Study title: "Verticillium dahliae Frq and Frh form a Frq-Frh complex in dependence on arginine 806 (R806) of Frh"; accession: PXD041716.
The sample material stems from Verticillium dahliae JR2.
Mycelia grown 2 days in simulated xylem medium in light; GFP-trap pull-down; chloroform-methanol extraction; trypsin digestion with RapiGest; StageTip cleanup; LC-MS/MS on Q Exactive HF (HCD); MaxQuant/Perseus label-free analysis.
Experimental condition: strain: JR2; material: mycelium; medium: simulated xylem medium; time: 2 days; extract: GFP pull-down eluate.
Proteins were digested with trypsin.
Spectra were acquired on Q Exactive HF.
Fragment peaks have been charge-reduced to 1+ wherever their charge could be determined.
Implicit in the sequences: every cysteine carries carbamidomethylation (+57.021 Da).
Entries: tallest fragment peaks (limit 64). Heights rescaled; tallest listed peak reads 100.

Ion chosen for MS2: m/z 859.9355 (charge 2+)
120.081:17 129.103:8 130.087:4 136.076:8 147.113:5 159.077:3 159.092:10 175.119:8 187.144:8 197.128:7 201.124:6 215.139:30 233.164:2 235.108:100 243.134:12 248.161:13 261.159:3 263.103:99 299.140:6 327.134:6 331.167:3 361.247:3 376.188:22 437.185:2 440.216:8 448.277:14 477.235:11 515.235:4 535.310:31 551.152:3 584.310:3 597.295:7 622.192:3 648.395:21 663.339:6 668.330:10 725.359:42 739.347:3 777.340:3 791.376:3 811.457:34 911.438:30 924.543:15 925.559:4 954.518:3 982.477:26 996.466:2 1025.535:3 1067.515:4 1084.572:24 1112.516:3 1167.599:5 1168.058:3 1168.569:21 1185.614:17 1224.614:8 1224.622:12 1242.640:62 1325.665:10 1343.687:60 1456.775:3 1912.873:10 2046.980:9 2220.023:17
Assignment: DFLTGTCLYLSSLTK
How sure: 0.99
Mass error: -1.9 ppm
Share of listed intensity explained: 70%
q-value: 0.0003
From protein: Mannose-1-phosphate guanyltransferase (BJF96_g2840, A0A2J8D1J9)
Protein positions: 225-239
Observed mass: 1717.856 Da
Matched peaks:
120.081 → immonium F
129.103 → y1-H2O
130.087 → y1-NH3
136.076 → immonium Y
147.113 → y1
159.077 → internal-TG
187.144 → internal-LT-CO
197.128 → internal-LT-H2O
201.124 → internal-LS
215.139 → internal-LT
233.164 → internal-FL-CO
235.108 → a2
248.161 → y2
261.159 → internal-FL
263.103 → b2
361.247 → y3
376.188 → b3
437.185 → internal-CLY
448.277 → y4
477.235 → b4
535.310 → y5
584.310 → y10-H2O++
648.395 → y6
663.339 → y12-H2O++
811.457 → y7
924.543 → y8
1084.572 → y9
1167.599 → y10-H2O
1185.614 → y10
1224.622 → y11-H2O
1242.640 → y11
1343.687 → y12
1456.775 → y13